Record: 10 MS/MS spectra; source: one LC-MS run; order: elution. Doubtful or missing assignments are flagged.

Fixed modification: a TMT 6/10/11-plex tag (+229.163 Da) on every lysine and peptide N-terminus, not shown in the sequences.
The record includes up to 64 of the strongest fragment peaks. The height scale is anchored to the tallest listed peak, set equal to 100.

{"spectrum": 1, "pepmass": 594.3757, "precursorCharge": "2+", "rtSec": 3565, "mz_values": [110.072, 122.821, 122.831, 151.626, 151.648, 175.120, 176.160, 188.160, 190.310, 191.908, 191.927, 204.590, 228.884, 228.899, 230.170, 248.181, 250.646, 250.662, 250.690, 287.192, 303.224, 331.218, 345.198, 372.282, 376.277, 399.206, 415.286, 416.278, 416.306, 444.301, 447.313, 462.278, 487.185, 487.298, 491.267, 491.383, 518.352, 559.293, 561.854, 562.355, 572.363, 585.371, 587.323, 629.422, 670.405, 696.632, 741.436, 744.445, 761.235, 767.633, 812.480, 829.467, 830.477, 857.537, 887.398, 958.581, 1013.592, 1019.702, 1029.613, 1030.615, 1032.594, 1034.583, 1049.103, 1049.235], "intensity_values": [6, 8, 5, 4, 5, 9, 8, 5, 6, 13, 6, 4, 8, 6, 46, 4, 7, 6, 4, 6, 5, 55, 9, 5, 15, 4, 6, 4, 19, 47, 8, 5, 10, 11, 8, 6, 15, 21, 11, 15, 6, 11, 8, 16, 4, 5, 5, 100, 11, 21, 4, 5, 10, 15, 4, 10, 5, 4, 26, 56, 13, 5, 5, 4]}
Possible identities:
* TIPEAAK (confidence 55%)
Neutral mass: 1186.737 Da
Annotated peaks:
mz,ion
376.277,y1
447.313,y2
518.352,y3
744.445,y5
857.537,y6
331.218,b1
444.301,b2
670.405,b4
741.436,b5
812.480,b6
303.224,a1
416.306,a2
585.371,p-H2O^2+
230.170,cleaved tag

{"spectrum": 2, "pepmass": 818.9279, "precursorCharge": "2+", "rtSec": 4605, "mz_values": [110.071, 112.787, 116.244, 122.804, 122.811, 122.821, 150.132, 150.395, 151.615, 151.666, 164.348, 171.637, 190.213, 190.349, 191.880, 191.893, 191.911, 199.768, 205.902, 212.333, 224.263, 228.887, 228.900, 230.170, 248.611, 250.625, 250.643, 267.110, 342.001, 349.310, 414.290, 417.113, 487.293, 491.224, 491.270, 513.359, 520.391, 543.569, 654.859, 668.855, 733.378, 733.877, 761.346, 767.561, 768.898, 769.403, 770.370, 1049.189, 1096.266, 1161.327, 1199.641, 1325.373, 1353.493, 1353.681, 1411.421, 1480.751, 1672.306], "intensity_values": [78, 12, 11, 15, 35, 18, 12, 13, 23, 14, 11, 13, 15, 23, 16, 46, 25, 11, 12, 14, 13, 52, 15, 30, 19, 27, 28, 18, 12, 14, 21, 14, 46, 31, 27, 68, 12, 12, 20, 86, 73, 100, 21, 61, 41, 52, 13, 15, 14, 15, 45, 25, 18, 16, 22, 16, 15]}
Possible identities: unassigned
Neutral mass: 1635.841 Da

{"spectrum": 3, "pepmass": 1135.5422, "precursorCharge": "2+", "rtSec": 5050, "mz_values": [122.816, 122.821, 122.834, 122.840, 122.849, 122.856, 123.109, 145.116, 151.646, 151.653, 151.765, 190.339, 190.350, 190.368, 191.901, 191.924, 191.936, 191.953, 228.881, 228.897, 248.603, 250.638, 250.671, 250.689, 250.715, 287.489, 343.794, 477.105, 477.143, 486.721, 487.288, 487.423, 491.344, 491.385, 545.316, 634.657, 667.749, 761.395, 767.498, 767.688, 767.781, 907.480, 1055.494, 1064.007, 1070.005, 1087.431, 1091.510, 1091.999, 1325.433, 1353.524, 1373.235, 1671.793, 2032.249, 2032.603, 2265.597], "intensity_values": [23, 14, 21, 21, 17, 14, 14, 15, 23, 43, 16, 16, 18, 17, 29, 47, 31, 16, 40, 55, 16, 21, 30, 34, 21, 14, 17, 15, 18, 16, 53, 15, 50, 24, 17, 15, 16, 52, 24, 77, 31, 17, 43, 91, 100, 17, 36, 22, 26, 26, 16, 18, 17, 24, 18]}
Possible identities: not identified
Neutral mass: 2269.070 Da

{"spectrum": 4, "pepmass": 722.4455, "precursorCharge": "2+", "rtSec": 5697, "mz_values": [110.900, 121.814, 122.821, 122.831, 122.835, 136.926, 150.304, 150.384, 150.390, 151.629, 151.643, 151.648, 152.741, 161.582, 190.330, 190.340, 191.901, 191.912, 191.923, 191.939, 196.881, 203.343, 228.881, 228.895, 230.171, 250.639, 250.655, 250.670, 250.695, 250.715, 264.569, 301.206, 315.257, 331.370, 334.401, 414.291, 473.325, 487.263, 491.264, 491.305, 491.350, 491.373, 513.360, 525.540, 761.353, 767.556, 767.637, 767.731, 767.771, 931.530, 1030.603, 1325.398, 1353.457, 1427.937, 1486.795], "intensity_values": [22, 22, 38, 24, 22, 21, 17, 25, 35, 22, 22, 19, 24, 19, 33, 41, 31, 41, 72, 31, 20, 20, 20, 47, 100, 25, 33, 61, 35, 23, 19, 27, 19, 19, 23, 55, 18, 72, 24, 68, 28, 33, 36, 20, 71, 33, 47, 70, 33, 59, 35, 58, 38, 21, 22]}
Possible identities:
* AIVPESIEK (confidence 30%)
Neutral mass: 1442.876 Da
Annotated peaks:
mz,ion
931.530,y6
1030.603,y7
301.206,b1
414.291,b2
513.360,b3
230.171,cleaved tag

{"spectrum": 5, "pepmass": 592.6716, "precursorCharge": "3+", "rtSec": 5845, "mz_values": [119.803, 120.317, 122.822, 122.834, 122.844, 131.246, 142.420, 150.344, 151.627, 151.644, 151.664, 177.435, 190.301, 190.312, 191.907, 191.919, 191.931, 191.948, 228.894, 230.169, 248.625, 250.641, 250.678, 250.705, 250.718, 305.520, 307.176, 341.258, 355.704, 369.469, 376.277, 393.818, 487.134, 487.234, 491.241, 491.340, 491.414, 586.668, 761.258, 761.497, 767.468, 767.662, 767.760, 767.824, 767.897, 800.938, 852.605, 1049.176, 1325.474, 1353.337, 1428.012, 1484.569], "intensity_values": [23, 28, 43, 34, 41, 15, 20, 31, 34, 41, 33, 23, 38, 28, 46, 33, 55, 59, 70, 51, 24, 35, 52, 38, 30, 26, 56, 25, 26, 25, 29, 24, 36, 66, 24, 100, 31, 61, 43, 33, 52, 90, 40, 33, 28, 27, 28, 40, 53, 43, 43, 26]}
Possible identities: unassigned
Neutral mass: 1774.993 Da

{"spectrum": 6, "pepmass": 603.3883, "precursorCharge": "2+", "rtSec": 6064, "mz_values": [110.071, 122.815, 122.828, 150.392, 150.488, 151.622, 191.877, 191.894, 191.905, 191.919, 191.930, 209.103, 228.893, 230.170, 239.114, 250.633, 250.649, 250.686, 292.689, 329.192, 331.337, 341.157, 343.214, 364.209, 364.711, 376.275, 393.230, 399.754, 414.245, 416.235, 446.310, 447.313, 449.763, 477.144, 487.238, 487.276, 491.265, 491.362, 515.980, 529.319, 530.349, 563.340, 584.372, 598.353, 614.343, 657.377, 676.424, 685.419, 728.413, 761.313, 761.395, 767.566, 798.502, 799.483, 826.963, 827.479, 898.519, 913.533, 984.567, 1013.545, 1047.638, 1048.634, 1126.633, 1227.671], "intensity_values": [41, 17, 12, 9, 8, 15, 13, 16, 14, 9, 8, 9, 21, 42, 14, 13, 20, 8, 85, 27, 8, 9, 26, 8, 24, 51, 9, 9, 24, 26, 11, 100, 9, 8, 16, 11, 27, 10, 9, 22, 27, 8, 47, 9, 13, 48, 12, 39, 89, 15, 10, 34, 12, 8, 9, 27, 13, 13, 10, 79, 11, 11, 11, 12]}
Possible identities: unidentified
Neutral mass: 1204.762 Da
Several fragments fit a peptide of similar m/z: ADIQAVADITHAK, 3+, precursor 604.35. Ions: y1 376.275, b2 416.235, y2 447.313, b3 529.319, y3 584.372, b4 657.377, y4 685.419, b5 728.413, y5 798.502, b6 827.479, b7 898.519, y6 913.533, y7 984.567, b8 1013.545, b9 1126.633, b10 1227.671

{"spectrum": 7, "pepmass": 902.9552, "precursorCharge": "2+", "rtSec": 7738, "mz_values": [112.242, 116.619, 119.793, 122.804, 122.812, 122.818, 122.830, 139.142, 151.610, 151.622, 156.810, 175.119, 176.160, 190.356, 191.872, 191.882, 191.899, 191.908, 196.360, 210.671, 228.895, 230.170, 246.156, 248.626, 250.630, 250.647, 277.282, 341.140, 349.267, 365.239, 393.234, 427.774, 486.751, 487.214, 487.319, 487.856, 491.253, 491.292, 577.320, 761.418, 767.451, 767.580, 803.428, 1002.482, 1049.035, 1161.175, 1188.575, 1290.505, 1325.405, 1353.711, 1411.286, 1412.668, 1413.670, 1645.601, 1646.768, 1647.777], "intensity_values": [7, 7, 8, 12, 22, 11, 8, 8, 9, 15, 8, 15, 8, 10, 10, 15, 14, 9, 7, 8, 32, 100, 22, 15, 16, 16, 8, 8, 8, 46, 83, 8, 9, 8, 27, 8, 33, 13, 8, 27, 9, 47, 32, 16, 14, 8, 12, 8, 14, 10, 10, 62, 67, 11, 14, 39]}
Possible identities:
* YPSYFDSVIEEAR (confidence 80%)
Neutral mass: 1803.896 Da
Annotated peaks:
mz,ion
175.119,y1
246.156,y2
803.428,y7
1412.668,y12
393.234,b1
577.320,b3
1002.482,b6
1188.575,b8
487.214,y4-NH3
365.239,a1
230.170,cleaved tag
1413.670,y12 M+1

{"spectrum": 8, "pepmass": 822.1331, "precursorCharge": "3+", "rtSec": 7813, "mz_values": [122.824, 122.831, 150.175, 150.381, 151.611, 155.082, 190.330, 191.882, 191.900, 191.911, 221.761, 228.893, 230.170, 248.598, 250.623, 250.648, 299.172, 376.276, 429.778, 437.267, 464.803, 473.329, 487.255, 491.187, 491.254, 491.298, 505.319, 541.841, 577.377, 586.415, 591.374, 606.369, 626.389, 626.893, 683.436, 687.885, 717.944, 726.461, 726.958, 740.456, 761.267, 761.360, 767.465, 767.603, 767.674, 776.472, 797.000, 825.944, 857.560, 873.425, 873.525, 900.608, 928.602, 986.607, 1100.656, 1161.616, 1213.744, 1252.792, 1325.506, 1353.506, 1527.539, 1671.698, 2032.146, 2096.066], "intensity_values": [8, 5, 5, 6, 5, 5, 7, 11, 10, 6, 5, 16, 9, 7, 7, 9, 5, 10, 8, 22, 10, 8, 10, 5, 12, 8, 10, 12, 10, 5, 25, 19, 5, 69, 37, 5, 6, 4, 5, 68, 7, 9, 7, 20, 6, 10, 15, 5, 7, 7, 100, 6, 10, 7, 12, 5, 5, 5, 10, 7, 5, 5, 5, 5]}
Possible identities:
* KGTNDGELTFEIDLPK (confidence 55%)
Neutral mass: 2463.377 Da
Annotated peaks:
mz,ion
376.276,y1
473.329,y2
586.415,y3
687.885,b9^2+
825.944,b11^2+
683.436,y4-H2O
230.170,cleaved tag
Probable co-eluting peptide: KGVNAPGVAINLPGITEK, 3+, precursor 822.51. Ions: y2 505.319, y3 606.369, y5 776.472, b4 857.560, y6 873.525, b5 928.602, y7 986.607, y8 1100.656, y9 1213.744

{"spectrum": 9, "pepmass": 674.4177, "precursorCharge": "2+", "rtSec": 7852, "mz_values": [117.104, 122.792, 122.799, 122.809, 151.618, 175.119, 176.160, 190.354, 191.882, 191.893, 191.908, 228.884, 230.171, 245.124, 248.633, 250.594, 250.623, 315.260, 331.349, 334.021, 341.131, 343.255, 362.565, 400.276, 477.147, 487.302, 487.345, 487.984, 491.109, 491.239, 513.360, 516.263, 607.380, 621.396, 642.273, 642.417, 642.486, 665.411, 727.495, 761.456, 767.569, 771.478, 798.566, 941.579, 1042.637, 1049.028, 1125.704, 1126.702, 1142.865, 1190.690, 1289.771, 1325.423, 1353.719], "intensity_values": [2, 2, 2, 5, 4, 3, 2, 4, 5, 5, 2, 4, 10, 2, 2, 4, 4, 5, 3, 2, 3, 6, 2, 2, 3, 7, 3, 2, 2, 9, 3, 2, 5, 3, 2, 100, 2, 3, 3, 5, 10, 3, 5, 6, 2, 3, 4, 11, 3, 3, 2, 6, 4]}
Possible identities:
* IGLLTVM[+15.9949]LSR (confidence 70%)
Neutral mass: 1346.821 Da
Annotated peaks:
mz,ion
175.119,y1
343.255,b1
400.276,b2
513.360,b3
727.495,b5
245.124,y2-NH3
771.478,y7-CH4SO
941.579,y9-CH4SO
315.260,a1
642.417,p-CH4SO^2+
665.411,p-H2O^2+
230.171,cleaved tag

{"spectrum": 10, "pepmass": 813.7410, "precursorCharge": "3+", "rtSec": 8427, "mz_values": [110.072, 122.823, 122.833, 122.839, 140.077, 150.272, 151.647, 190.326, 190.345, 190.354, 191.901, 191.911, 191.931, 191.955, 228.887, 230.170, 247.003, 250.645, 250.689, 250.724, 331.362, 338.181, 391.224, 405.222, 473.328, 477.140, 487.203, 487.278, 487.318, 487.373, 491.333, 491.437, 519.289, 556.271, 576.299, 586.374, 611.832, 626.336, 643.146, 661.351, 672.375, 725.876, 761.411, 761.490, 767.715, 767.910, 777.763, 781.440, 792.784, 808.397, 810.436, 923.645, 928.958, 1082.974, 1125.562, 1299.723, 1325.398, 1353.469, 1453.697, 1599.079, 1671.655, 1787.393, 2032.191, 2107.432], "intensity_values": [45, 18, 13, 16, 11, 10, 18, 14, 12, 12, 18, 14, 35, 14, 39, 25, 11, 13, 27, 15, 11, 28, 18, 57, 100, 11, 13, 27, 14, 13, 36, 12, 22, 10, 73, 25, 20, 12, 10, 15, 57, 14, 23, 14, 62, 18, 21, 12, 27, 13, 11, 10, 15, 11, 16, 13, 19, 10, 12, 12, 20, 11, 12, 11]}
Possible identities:
* IEAEHLNDVAEILYM[+15.9949]DYR (confidence 25%)
Neutral mass: 2438.201 Da
Annotated peaks:
mz,ion
338.181,y2
672.375,b4
405.222,b5^2+
576.299,b8^2+
661.351,b10^2+
725.876,b11^2+
1125.562,y9-CH4SO
1453.697,y12-CH4SO
110.072,Imm-H
230.170,cleaved tag

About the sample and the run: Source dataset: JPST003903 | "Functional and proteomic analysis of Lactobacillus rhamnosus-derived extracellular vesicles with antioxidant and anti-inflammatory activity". Sample origin: Lacticaseibacillus rhamnosus. Conditions of this sample: strain: BS-Pro-8 (KCTC 15876BP); material: bacterial vesicles (extracellular vesicles and cell-derived vesicles, pooled); method: TMT 6-plex, nano-LC C18, Orbitrap Exploris 480; tmt channels: extracellular vesicles and cell-derived vesicles. The protease here was trypsin. The peptide ions were fragmented by HCD.